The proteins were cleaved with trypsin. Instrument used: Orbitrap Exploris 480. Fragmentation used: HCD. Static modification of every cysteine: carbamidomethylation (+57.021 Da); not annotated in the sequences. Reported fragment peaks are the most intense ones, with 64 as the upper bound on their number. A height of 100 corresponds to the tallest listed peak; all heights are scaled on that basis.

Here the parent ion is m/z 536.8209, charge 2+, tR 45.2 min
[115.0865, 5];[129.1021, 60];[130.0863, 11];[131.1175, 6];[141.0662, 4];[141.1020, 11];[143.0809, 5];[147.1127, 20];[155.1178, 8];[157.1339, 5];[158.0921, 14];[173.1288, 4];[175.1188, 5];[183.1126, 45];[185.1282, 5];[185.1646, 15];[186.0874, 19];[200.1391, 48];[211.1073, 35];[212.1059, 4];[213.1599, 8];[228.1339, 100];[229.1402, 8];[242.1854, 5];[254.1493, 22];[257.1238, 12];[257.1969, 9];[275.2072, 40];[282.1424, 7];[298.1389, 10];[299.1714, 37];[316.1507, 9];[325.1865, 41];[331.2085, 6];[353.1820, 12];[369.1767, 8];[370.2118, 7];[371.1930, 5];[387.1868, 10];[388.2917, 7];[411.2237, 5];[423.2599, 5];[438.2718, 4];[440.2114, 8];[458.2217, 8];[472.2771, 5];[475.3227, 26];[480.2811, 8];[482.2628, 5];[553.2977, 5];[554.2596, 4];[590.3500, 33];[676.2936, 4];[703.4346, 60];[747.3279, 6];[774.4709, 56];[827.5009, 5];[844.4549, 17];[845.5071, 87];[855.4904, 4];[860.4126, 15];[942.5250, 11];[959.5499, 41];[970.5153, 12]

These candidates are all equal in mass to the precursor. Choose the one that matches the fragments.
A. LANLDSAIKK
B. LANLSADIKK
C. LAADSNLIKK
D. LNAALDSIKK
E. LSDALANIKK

D, namely LNAALDSIKK. Counting the matched b and y ions gives 8 for A, 8 for B, 8 for C, 14 for D and 7 for E.

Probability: 99%
Assigned peaks:
115.0865: int. AA-28
129.1021: y1-18
130.0863: y1-17
143.0809: int. AA
147.1127: y1
157.1339: int. AL-28
158.0921: int. NA-28
185.1282: int. AL
186.0874: int. NA
200.1391: a2
211.1073: b2-17
228.1339: b2
242.1854: int. IK
257.1238: int. NAA
257.1969: y2-18
275.2072: y2
282.1424: b3-17
298.1389: int. LDS-18
299.1714: b3
316.1507: int. LDS
353.1820: b4-17
370.2118: b4
371.1930: int. AALD
387.1868: int. ALDS
388.2917: y3
423.2599: y8(2+)
475.3227: y4
480.2811: y9(2+)
590.3500: y5
703.4346: y6
774.4709: y7
827.5009: y8-18
845.5071: y8
942.5250: y9-17
959.5499: y9